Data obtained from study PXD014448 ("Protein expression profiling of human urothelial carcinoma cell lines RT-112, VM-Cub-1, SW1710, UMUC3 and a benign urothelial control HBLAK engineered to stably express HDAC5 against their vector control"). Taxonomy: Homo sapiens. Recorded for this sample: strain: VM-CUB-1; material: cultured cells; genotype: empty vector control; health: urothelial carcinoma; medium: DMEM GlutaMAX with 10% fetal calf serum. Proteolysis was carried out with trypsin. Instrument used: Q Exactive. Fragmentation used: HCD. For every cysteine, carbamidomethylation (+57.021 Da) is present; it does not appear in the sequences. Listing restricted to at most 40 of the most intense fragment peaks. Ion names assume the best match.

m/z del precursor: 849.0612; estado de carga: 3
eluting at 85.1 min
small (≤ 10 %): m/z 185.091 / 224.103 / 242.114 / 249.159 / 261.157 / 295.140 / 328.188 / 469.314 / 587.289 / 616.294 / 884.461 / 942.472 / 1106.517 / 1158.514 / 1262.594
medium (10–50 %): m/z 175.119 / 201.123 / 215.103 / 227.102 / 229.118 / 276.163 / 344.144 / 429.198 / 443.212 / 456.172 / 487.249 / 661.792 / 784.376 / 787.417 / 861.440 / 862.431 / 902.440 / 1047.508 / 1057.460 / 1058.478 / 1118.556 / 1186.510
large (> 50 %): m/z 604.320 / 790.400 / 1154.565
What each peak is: 175.119 y1; 604.320 y5; 790.400 y6; 861.440 y7; 1047.508 y8; 1118.556 y9; 1262.594 y11; 784.376 b7; 1057.460 b10; 1186.510 b11; 587.289 y5-NH3; 661.792 b13-H2O++; 1158.514 a11; 224.103 int(PGS-H2O); 227.102 int(EP); 242.114 int(PGS)
Potential peptides:
* GASRPWEGTDEPGSAWAWPGFQR (90%)
Explained intensity: 49%; Bond coverage: 10 of 22; Protein's organism: Homo sapiens; Stretches of unproven order: G1-E7, G8-D10, G13-S14, P19-Q22